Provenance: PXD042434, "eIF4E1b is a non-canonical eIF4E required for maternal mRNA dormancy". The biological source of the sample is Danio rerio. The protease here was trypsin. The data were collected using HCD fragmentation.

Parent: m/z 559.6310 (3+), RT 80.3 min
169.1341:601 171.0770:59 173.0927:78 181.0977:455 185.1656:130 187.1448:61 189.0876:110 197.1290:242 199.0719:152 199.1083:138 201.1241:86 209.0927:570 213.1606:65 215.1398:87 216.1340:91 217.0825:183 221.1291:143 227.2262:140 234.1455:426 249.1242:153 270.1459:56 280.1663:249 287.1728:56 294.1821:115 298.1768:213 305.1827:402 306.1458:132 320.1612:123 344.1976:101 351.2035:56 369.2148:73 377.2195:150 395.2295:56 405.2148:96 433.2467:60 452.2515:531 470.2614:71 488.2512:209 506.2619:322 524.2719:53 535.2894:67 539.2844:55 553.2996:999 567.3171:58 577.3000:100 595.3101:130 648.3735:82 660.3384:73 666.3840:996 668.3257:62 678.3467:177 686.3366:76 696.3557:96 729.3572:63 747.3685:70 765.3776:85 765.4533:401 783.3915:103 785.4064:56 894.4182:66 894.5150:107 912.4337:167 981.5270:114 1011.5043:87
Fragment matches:
y2: 234.1455
y3: 305.1827
y4: 452.2515
y5: 553.2996
y6: 666.3840
y7: 765.4533
y9: 981.5270
b5: 524.2719
b6: 595.3101
b7: 696.3557
b8: 783.3915
b9: 912.4337
b10: 1011.5043
y2-H2O: 216.1340
y3-H2O: 287.1728
y5-H2O: 535.2894
y6-H2O: 648.3735
b2-H2O: 209.0927
b3-H2O: 306.1458
b4-H2O: 405.2148
b5-H2O: 506.2619
b7-H2O: 678.3467
b8-H2O: 765.3776
b9-H2O: 894.4182
a2: 199.1083
a6: 567.3171
internal PV-CO: 169.1341
internal TS-H2O: 171.0770
internal TA: 173.0927
internal VI-CO: 185.1656
internal IT-CO: 187.1448
internal TS: 189.0876
internal PV: 197.1290
internal SE-H2O: 199.0719
internal VT: 201.1241
internal VI: 213.1606
internal IT: 215.1398
internal SE: 217.0825
internal TF-CO: 221.1291
internal TF: 249.1242
internal PVT-H2O: 280.1663
internal PPV: 294.1821
internal PVT: 298.1768
internal TFA: 320.1612
internal PVTA: 369.2148
internal PPVT: 395.2295
internal ITFA: 433.2467
internal PVTAT: 470.2614
Putative IDs: {"EPPVTATSEVITFASK": "99%"}
Modified residues: none | Formula: C75H121N17O26 | Calculated monoisotopic mass: 1675.8669 Da | Matched intensity: 84% | Cleavages seen: 10 of 15 | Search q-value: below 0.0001 | Species: Danio rerio | Precursor neutral mass: 1675.871 Da | Order not fixed by the main ion series: E1-T5, S15-K16